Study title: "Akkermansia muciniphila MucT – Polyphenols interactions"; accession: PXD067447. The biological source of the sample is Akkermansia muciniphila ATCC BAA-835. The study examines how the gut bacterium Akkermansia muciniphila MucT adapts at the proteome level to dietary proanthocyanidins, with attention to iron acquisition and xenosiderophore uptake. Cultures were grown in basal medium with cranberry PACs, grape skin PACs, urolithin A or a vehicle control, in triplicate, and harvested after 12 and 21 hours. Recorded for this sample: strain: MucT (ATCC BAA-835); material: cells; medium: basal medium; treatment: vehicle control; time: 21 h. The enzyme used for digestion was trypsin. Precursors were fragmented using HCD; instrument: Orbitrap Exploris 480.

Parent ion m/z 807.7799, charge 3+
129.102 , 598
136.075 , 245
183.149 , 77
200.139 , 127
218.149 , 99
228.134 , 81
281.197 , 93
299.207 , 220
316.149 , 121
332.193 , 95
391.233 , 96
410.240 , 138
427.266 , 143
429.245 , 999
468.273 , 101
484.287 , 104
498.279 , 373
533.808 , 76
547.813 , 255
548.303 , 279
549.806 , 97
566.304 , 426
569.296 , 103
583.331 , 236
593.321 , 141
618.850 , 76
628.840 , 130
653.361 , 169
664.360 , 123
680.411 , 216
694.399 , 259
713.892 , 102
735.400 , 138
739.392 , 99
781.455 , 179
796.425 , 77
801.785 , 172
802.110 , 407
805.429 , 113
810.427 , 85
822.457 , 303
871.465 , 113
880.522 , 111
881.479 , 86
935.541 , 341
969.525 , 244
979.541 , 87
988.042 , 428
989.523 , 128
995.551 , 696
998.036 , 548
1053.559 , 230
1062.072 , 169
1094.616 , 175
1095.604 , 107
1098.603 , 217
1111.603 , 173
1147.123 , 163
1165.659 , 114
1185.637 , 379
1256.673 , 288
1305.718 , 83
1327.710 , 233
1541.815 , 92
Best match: KAVQGPVTVDVAASYLQKHPNAK (0.99)
Theoretical neutral mass: 2420.3176 Da
Precursor mass error: +0.1 ppm
Bonds covered: 20 of 22
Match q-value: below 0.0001
Order not shown by the fragments: P6-V7, A22-K23
What each peak is: [(218.149, "y2"), (332.193, "y3"), (429.245, "y4"), (566.304, "y5"), (694.399, "y6"), (822.457, "y7"), (935.541, "y8"), (468.273, "y8^2+"), (1098.603, "y9"), (549.806, "y9^2+"), (1185.637, "y10"), (593.321, "y10^2+"), (1256.673, "y11"), (628.840, "y11^2+"), (1327.710, "y12"), (664.360, "y12^2+"), (713.892, "y13^2+"), (1541.815, "y14"), (871.465, "y16^2+"), (969.525, "y18^2+"), (998.036, "y19^2+"), (1062.072, "y20^2+"), (1111.603, "y21^2+"), (1147.123, "y22^2+"), (200.139, "b2"), (299.207, "b3"), (427.266, "b4"), (484.287, "b5"), (680.411, "b7"), (781.455, "b8"), (391.233, "b8^2+"), (880.522, "b9"), (995.551, "b10"), (498.279, "b10^2+"), (1094.616, "b11"), (547.813, "b11^2+"), (1165.659, "b12"), (583.331, "b12^2+"), (618.850, "b13^2+"), (129.102, "y1-H2O"), (805.429, "y7-NH3"), (989.523, "y19-NH3^2+"), (1053.559, "y20-NH3^2+"), (281.197, "b3-H2O"), (410.240, "b4-NH3"), (1305.718, "b14-H2O"), (653.361, "b14-H2O^2+"), (988.042, "b19-H2O^2+"), (802.110, "precursor-NH3^3+"), (228.134, "internal-VQ"), (316.149, "internal-TVD"), (136.075, "Y immonium")]